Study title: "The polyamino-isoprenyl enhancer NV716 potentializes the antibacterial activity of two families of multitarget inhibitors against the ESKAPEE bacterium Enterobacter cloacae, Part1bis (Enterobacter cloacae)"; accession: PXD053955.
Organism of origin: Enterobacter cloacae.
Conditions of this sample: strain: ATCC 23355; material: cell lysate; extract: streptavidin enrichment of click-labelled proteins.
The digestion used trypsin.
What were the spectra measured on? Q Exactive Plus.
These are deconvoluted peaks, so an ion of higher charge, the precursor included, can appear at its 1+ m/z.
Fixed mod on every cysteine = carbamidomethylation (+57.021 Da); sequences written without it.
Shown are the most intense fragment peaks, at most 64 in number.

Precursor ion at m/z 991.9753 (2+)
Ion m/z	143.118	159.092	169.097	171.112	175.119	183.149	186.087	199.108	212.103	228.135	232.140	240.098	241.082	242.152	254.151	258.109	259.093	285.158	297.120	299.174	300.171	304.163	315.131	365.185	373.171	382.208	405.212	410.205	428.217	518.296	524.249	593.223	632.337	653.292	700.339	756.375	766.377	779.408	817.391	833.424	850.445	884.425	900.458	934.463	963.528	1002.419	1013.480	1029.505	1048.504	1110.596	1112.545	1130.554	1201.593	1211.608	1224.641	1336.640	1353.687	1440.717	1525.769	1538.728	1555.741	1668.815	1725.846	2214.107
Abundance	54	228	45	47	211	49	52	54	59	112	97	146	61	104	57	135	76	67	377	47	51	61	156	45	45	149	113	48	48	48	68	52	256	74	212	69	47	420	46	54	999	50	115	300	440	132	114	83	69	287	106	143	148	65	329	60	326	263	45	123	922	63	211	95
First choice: EQGLN[+0.9840]SENFIAFNLTER
Assignment confidence: confident
PTMs: deamidation on N5 | Chemical formula: C86H131N23O31 | Calculated mass: 1981.9381 Da | Error: -1.1 ppm | Explained intensity: 68% | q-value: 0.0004 | Measured neutral mass: 1981.936 Da | Residues the ladder does not order: E1-Q2
Identified fragments:
m/z 850.445: y(7)
m/z 1555.741: y(13)
m/z 963.528: y(8)
m/z 779.408: y(6)
m/z 297.120: b(3)-H2O
m/z 1224.641: y(10)
m/z 1353.687: y(11)
m/z 1110.596: y(9)
m/z 1440.717: y(12)
m/z 632.337: y(5)
m/z 1725.846: y(15)
m/z 175.119: y(1)
m/z 315.131: b(3)
m/z 240.098: b(2)-H2O
m/z 258.109: b(2)
m/z 1002.419: b(9)-H2O
m/z 1538.728: y(13)-NH3
m/z 405.212: y(3)
m/z 228.135: int. NL
m/z 1668.815: y(14)
m/z 304.163: y(2)
m/z 241.082: b(2)-NH3
m/z 833.424: y(7)-NH3
m/z 143.118: int. GL-CO
m/z 186.087: int. QG
m/z 428.217: b(4)
m/z 410.205: b(4)-H2O
m/z 518.296: y(4)
m/z 171.112: int. GL
m/z 299.174: int. QGL
m/z 373.171: int. GLN[+0.9840]S